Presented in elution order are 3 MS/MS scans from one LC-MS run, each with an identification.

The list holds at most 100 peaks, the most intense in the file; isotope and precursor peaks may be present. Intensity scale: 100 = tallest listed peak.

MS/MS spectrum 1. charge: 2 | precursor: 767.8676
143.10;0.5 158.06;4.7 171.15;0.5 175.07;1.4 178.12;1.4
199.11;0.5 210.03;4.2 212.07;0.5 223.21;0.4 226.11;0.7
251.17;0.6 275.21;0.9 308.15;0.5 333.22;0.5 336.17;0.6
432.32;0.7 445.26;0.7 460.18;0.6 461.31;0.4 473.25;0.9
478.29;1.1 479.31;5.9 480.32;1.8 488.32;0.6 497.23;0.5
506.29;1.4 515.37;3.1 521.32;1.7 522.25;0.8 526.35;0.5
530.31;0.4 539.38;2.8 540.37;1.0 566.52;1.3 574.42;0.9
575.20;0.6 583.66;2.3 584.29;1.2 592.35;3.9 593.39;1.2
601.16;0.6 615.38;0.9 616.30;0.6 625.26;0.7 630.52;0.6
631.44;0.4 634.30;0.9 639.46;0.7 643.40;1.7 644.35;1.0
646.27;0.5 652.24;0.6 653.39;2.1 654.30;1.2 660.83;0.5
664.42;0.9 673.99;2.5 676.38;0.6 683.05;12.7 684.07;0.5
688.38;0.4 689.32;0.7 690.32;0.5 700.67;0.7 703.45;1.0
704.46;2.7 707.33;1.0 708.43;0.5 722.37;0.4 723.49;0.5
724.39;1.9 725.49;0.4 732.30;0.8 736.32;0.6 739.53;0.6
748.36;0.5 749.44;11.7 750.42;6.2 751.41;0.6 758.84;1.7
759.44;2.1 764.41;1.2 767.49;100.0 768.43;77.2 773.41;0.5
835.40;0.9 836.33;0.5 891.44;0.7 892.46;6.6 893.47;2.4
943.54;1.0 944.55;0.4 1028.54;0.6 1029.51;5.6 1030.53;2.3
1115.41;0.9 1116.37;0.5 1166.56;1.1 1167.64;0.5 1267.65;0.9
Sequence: GLPTHHGAGN[+0.9840]C[+57.0215]VASR, probability 0.99
Modified residues: deamidation on N10 and carbamidomethylation on C11
Protein match: Uncharacterized protein (Tb10.389.1160, Q388Z1)
Species: Trypanosoma brucei
Fragment assignments:
| m/z | ion |
|---|---|
| 143.10 | a2+ |
| 171.15 | b2+ |
| 175.07 | y1+ |
| 333.22 | y3+ |
| 432.32 | y4+ |
| 478.29 | a5+ |
| 488.32 | b5-H2O+ |
| 506.29 | b5+ |
| 515.37 | y10++ |
| 574.42 | y5-H2O+ |
| 592.35 | y5+ |
| 593.39 | y5+ isotope |
| 615.38 | a6+ |
| 643.40 | b6+ |
| 673.99 | y13-H2O++ |
| 683.05 | y13++ |
| 689.32 | y6-H2O+ |
| 707.33 | y6+ |
| 708.43 | y6+ isotope |
| 758.84 | p-H2O++ |
| 764.41 | y7+ |
| 835.40 | y8+ |
| 836.33 | y8+ isotope |
| 892.46 | y9+ |
| 893.47 | y9+ isotope |
| 943.54 | b10+ |
| 944.55 | b10+ isotope |
| 1029.51 | y10+ |
| 1030.53 | y10+ isotope |
| 1166.56 | y11+ |
| 1167.64 | y11+ isotope |
| 1267.65 | y12+ |

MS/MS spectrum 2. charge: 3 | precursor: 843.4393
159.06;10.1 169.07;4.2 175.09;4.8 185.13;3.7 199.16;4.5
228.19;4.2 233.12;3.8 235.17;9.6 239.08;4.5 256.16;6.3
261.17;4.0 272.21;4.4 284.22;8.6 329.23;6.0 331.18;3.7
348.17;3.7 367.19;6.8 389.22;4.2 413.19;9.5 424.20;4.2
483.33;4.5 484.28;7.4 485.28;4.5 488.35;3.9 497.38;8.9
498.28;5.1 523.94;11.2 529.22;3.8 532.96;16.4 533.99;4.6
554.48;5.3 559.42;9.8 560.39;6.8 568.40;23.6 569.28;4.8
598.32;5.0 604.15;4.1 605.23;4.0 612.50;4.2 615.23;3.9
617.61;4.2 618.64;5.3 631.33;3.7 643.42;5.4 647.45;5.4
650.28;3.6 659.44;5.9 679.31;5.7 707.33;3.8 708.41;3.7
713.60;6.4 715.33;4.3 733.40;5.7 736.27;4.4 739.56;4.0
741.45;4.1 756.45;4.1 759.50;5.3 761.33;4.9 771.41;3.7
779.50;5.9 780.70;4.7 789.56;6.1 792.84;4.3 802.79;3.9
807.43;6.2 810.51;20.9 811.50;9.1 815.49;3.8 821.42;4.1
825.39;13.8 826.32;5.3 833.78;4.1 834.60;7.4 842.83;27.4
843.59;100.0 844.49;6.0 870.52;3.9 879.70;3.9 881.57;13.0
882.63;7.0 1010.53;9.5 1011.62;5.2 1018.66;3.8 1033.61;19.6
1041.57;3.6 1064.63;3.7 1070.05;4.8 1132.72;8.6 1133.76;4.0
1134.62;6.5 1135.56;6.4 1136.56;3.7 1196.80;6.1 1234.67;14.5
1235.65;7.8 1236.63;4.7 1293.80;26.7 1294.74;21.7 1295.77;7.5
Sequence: HTIFPHMEAAVPWEAPTLVQPR via the M+1 peak, probability 0.99
Modified residues: none
Protein match: Uncharacterized protein (Tb04.2L9.800, Q581S8)
Species: Trypanosoma brucei
Fragment assignments:
| m/z | ion |
|---|---|
| 159.06 | immonium W |
| 175.09 | y1+ |
| 239.08 | b2+ |
| 272.21 | y2+ |
| 367.19 | b6++ |
| 497.38 | b8++ |
| 532.96 | b9++ |
| 568.40 | b10++ or a5+ |
| 612.50 | y5+ |
| 647.45 | y11++ |
| 713.60 | y6+ |
| 733.40 | b6+ |
| 810.51 | y7+ |
| 811.50 | y7+ isotope |
| 881.57 | y8+ |
| 882.63 | y8+ isotope |
| 1010.53 | y9+ |
| 1011.62 | y9+ isotope |
| 1196.80 | y10+ |
| 1234.67 | b11+ |
| 1235.65 | b11+ isotope |
| 1293.80 | y11+ |
| 1294.74 | y11+ isotope |

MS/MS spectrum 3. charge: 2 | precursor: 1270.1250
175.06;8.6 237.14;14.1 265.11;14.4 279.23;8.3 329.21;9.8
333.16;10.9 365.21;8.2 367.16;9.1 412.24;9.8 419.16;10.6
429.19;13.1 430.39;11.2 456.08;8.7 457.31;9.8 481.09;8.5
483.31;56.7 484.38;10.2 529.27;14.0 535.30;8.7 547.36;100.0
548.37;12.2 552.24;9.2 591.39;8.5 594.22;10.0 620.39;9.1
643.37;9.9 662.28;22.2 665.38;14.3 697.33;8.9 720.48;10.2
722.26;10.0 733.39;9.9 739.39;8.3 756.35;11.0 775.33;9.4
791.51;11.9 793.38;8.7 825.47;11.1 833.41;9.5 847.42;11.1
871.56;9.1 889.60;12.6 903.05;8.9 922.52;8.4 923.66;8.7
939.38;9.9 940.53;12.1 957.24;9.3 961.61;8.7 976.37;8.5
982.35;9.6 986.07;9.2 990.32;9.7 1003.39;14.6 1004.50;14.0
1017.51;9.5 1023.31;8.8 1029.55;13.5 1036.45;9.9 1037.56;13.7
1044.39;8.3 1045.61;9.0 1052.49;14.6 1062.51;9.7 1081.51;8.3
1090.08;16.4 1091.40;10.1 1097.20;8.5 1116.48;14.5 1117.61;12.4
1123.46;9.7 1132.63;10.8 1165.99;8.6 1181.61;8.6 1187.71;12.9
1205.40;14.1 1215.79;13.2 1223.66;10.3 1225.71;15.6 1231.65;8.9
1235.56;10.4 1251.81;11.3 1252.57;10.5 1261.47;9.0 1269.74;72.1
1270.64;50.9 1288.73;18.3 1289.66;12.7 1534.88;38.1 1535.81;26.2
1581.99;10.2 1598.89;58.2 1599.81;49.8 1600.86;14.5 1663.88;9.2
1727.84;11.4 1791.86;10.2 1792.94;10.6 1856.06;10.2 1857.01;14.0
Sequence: TYLSFAGAEPNVTALNGAVDPM[+15.9949]QR via the M+1 peak, probability 0.95
Modified residues: oxidation on M22
Protein match: Uncharacterized protein (Tb11.47.0020, Q387C3)
Species: Trypanosoma brucei
Fragment assignments:
| m/z | ion |
|---|---|
| 175.06 | y1+ |
| 237.14 | a2+ |
| 265.11 | b2+ |
| 529.27 | y4-H2O+ |
| 547.36 | y4+ |
| 548.37 | y4+ isotope |
| 594.22 | b5-H2O+ |
| 662.28 | y5+ |
| 665.38 | b6-H2O+ |
| 722.26 | b7-H2O+ |
| 793.38 | b8-H2O+ |
| 889.60 | y8+ |
| 922.52 | b9-H2O+ |
| 940.53 | b9+ |
| 1003.39 | y9+ |
| 1037.56 | b10+ |
| 1116.48 | y10+ |
| 1117.61 | y10+ isotope |
| 1187.71 | y11+ |
| 1288.73 | y12+ |
| 1289.66 | y12+ isotope |
| 1598.89 | y15+ |
| 1599.81 | y15+ isotope |
| 1727.84 | y16+ |
| 1856.06 | y18+ |
| 1857.01 | y18+ isotope |

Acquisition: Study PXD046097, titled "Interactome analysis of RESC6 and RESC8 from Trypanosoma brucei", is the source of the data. Source species: Trypanosoma brucei. Experimental condition: strain: procyclic form 29-13; material: mitochondrial extract; extract: streptavidin pulldown of biotinylated proteins; genotype: RESC6-TurboID, RESC14 RNAi. Peptides were produced with trypsin as the protease. Instrument: Orbitrap Fusion Lumos; fragmentation: HCD. Fragment masses are of low resolution, good to about 0.5 m/z.